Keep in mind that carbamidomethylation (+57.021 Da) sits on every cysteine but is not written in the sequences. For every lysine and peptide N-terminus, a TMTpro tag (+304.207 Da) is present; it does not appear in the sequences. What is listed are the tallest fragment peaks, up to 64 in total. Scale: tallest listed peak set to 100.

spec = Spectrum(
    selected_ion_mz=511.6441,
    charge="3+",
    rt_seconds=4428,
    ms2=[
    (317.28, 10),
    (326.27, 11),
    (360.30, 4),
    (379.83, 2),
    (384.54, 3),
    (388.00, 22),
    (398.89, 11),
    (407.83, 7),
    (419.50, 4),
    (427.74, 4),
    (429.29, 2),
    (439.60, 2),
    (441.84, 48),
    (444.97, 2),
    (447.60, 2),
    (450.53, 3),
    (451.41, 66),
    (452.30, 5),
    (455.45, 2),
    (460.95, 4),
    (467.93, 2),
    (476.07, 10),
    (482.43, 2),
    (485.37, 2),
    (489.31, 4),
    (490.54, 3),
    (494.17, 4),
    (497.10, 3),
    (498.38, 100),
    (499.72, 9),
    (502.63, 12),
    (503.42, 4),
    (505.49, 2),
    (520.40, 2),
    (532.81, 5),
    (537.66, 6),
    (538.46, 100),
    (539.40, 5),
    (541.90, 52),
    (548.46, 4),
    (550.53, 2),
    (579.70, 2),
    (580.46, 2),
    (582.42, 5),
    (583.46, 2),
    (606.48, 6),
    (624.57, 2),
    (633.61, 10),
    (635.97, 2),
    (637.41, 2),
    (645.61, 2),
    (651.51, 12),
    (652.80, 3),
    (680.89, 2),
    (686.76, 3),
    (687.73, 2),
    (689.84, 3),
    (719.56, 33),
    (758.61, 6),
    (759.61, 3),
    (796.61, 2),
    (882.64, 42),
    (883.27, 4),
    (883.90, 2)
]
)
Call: VSDIYLSK (99%)
Chemical formula: C58[13C]14H119N11[15N]4O20; Theoretical neutral mass: 1531.9107 Da; Organism: Homo sapiens; Precursor neutral mass: 1531.910 Da
Identified fragments:
y3++ 326.27
b4++ 360.30
y4-H2O++ 398.89
y4++ 407.83
b5++ 441.84
y1 451.41
y1 13C 452.30
b6++ 498.38
y2-H2O 520.40
y2 538.46
y2 13C 539.40
b7++ 541.90
b3 606.48
y3-H2O 633.61
y3 651.51
b4 719.56
b5 882.64

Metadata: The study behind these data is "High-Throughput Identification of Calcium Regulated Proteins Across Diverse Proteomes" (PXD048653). The sample comes from Homo sapiens. Experimental condition: strain: HEK293T; material: cell lysate, soluble fraction after heating; treatment: thermal gradient 42-62 °C (PISA). The proteins had been digested by trypsin. Instrument used: Orbitrap Eclipse. Fragmentation used: CID. Low-resolution MS/MS; allow 0.5 m/z on fragment masses.